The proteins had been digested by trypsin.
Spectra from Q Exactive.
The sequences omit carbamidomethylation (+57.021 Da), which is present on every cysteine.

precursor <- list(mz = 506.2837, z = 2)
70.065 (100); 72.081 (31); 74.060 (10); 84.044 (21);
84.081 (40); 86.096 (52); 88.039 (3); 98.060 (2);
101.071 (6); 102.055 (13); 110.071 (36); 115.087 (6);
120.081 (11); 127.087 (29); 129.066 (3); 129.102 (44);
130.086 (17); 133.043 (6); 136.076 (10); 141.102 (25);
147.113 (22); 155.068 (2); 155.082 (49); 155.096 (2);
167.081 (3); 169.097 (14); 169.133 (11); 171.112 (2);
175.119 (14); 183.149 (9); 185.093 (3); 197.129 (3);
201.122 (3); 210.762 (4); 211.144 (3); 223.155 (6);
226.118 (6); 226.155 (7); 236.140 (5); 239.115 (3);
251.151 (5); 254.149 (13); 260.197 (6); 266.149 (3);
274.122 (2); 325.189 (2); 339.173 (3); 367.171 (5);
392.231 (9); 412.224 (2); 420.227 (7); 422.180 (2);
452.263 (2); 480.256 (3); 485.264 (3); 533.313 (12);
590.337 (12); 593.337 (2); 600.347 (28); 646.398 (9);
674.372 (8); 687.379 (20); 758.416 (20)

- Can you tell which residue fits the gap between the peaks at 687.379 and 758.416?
  The gap equals 71.037 and corresponds to alanine (A), which has a residue mass of 71.037.

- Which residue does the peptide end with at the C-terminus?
  Residue: arginine (R).

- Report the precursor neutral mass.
  It comes to 1010.553 Da, via (m/z − 1.00728) × 2.

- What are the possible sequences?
  1. GPVASPTGGLR: confident

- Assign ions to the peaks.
  70.065 is Imm-P | 86.096 is Imm-L/I | 155.082 is b2+ | 72.081 is Imm-V | 127.087 is a2+ | 600.347 is y6+ | 687.379 is y7+ | 758.416 is y8+ | 175.119 is y1+ | 254.149 is b3+ | 169.133 is internal-PV-CO | 74.060 is Imm-T | 226.155 is a3+ | 236.140 is b3-H2O+ | 167.081 is internal-SP-H2O | 197.129 is internal-PV | 185.093 is internal-SP | 325.189 is b4+ | 171.112 is internal-VA | 412.224 is b5+
Another precursor seems to contribute: AGTHILCIK, charge 2, m/z 506.78; its peaks: 129.066 is b2+ | 147.113 is y1+ | 260.197 is y2+ | 367.171 is b4+ | 420.227 is y3+ | 480.256 is b5+ | 533.313 is y4+ | 593.337 is b6+ | 646.398 is y5+